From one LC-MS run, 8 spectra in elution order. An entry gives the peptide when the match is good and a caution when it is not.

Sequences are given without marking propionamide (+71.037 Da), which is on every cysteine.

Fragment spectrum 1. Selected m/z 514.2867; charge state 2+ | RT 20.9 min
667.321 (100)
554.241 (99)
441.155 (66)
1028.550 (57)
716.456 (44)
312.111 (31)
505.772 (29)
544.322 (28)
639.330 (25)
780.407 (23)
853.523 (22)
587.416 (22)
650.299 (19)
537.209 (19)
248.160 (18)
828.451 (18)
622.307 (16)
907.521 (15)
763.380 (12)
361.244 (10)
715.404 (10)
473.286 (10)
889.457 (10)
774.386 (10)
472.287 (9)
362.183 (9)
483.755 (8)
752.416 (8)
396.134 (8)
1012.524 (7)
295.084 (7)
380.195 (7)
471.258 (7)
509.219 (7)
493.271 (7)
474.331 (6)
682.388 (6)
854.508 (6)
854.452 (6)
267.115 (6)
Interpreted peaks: 248.160 y2 +TK, 361.244 y3 +I, 474.331 y4 +I, 587.416 y5 +L, 716.456 y6 +E, 853.523 y7 +H, 312.111 b2 +CH, 441.155 b3 +E, 554.241 b4 +L, 667.321 b5 +I, 780.407 b6 +I, 639.330 a5, 752.416 a6, 505.772 parent-NH3++, 362.183 int(HEL-H2O), 380.195 int(HEL)
Putative peptide: CHELIITK
Estimated confidence: near certain, 99%
Other contenders: nothing close
Intensity explained: 63%
Observed mass: 1026.559 Da

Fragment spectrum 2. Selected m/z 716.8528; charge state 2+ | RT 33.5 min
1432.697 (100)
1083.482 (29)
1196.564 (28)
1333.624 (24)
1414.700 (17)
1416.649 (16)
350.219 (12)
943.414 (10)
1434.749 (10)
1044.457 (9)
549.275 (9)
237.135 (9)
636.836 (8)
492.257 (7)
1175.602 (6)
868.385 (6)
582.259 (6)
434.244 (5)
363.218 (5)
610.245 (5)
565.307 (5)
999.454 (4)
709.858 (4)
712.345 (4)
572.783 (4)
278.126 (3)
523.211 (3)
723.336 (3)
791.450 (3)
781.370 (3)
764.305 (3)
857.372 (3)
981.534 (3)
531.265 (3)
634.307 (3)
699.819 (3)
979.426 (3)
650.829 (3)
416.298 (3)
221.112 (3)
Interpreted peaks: 434.244 y3 +CLK, 549.275 y4 +D, 868.385 y7 +STM, 1083.482 y9 +SQ, 1196.564 y10 +I, 1333.624 y11 +H, 237.135 b2 +VH, 350.219 b3 +I, 565.307 b5 +SQ, 999.454 b9, 531.265 y4-H2O, 979.426 y8-NH3, 1432.697 parent
Putative peptide: VHISQSTMDCLK
Estimated confidence: near certain, 99%
Other contenders: nothing close
Intensity explained: 61%
Observed mass: 1431.691 Da

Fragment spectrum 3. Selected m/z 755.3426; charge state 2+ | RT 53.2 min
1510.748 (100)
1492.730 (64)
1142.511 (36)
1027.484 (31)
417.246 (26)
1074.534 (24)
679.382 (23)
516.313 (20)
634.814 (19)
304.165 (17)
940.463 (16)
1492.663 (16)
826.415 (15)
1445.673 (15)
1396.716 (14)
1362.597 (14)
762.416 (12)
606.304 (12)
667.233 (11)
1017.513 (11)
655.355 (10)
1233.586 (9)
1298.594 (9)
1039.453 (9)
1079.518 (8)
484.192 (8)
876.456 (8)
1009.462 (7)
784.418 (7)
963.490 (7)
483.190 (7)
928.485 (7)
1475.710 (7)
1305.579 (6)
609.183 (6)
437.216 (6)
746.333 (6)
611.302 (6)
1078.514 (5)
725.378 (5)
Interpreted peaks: 304.165 y2 +ER, 417.246 y3 +L, 516.313 y4 +V, 679.382 y5 +Y, 826.415 y6 +M(+15.99), 940.463 y7 +N, 1027.484 y8 +S, 1142.511 y9 +D, 1305.579 y10 +Y, 1362.597 y11 +G, 483.190 b4, 762.416 y6-CH4SO, 876.456 y7-CH4SO, 963.490 y8-CH4SO, 1009.462 y8-H2O, 1078.514 y9-CH4SO, 1298.594 y11-CH4SO, 667.233 b6-NH3, 746.333 parent-H2O++
Putative peptide: FGYDSNM(+15.99)YVLER
Estimated confidence: near certain, 99%
Other contenders: nothing close
Intensity explained: 43%
Observed mass: 1508.671 Da

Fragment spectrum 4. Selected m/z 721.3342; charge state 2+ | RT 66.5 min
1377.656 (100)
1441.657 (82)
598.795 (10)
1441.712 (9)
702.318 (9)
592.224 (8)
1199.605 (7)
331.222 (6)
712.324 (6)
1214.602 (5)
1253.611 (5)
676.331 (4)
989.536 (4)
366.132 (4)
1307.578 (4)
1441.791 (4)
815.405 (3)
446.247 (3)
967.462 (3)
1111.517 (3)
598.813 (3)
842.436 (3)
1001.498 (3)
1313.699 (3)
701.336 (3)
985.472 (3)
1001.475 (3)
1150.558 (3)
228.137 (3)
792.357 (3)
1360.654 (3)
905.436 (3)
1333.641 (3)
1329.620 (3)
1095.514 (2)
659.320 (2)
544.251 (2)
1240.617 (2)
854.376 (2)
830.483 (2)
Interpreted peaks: 331.222 y2 +RR, 446.247 y3 +D, 544.251 y4-NH3, 701.336 y6-H2O, 702.318 y6-NH3, 815.405 y7-NH3, 1001.475 y8-NH3, 592.224 b4-H2O, 659.320 b5-CH4SO, 712.324 parent-H2O++, 1441.657 parent
Putative peptide: (+42.01)-M(+15.99)FSWLGTDDRR
Estimated confidence: toss-up, 60%
Other contenders: nothing close
Observed mass: 1440.654 Da

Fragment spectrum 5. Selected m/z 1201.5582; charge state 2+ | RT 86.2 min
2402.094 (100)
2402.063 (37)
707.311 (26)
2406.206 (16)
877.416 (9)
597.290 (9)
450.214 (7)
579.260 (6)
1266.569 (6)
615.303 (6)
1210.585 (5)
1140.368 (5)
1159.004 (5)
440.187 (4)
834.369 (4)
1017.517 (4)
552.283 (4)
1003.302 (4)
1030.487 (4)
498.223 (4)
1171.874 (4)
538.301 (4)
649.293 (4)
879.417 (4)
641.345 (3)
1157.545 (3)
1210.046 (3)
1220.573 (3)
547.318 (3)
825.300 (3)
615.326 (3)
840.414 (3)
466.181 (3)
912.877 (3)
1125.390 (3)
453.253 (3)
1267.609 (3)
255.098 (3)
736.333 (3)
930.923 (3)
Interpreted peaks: 450.214 y3 +CTR, 579.260 y4 +E, 707.311 y5 +Q, 877.416 y7 +GI, 1266.569 y10 +M(+15.99)EL, 615.303 b6, 597.290 b6-H2O, 2402.094 parent
Putative peptide: EDVVTACYALM(+15.99)ELGIQECTR
Estimated confidence: very likely, 90%
Other contenders: nothing close
Intensity explained: 51%
Observed mass: 2401.102 Da

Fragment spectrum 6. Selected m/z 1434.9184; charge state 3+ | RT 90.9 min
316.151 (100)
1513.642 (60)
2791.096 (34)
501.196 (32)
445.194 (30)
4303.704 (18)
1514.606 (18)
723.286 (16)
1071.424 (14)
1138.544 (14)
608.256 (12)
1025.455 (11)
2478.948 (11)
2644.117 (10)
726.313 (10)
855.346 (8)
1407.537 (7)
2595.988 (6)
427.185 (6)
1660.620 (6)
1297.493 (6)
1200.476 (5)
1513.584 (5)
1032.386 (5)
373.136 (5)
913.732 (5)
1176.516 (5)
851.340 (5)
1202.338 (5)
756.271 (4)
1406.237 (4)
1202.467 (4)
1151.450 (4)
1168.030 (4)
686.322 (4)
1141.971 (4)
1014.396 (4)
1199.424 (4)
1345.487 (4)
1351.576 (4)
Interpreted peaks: 316.151 y3 +PEA, 445.194 y4 +E, 608.256 y5 +Y, 723.286 y6 +D, 851.340 y7 +Q, 1014.396 y8 +Y, 1071.424 y9 +G, 1200.476 y10 +E, 1513.584 y13 +PSE, 1660.620 y14 +M(+15.99), 2478.948 y21, 373.136 b3 +NEE, 501.196 b5 +GA, 726.313 b7 +PQ, 855.346 b8 +E, 1025.455 b10 +GI, 1138.544 b11 +L, 1513.642 b14 +EDM, 427.185 y4-H2O
Putative peptide: NEEGAPQEGILEDMPVDPDNEAYEM(+15.99)PSEEGYQDYEPEA
Estimated confidence: very likely, 90%
Other contenders: nothing close
Intensity explained: 69%
Observed mass: 4301.733 Da

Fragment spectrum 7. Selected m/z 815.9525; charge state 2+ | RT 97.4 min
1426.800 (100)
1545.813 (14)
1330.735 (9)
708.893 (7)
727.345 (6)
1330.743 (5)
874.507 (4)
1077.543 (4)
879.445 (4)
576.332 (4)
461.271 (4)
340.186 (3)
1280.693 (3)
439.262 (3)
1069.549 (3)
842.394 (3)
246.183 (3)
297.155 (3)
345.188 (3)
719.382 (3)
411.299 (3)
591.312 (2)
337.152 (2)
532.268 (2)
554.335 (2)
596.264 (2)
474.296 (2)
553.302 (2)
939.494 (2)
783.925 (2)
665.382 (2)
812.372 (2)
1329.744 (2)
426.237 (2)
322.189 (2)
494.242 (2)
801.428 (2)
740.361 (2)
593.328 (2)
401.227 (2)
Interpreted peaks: 246.183 y2 +VK, 474.296 y4 +DL, 874.507 y7 +CLL, 1329.744 y12, 665.382 y12++, 1426.800 y13 +P, 553.302 int(PPSASL)
Putative peptide: GFPPSASLCLLDLVK
Estimated confidence: very likely, 90%
Other contenders: nothing close
Intensity explained: 50%
Observed mass: 1629.890 Da

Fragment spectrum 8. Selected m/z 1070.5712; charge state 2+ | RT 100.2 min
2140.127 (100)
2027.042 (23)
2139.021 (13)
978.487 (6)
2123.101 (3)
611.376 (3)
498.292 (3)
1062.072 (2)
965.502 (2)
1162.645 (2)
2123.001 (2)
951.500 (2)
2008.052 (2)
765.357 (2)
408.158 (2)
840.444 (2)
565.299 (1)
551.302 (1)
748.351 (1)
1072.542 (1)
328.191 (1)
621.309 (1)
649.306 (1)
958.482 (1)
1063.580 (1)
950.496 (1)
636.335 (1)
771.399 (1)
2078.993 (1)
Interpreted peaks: 978.487 y8, 965.502 y18++, 2027.042 y19 +P, 565.299 b6, 636.335 b7 +A, 950.496 b10 +SNI, 1063.580 b11 +L, 1162.645 b12 +V, 2140.127 parent
Putative peptide: IPPGAEASNILVGELEFLDR
Estimated confidence: very likely, 90%
Other contenders: nothing close
Intensity explained: 75%
Observed mass: 2139.128 Da

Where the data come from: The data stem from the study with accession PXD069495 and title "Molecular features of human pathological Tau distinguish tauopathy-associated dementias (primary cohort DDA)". The biological material was derived from Homo sapiens. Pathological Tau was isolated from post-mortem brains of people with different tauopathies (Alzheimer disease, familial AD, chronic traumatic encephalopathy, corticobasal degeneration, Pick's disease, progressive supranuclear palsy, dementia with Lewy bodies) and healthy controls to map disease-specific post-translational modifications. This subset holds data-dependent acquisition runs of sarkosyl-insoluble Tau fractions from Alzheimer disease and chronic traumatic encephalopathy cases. Proteolytic enzyme: trypsin. Instrument | timsTOF Pro.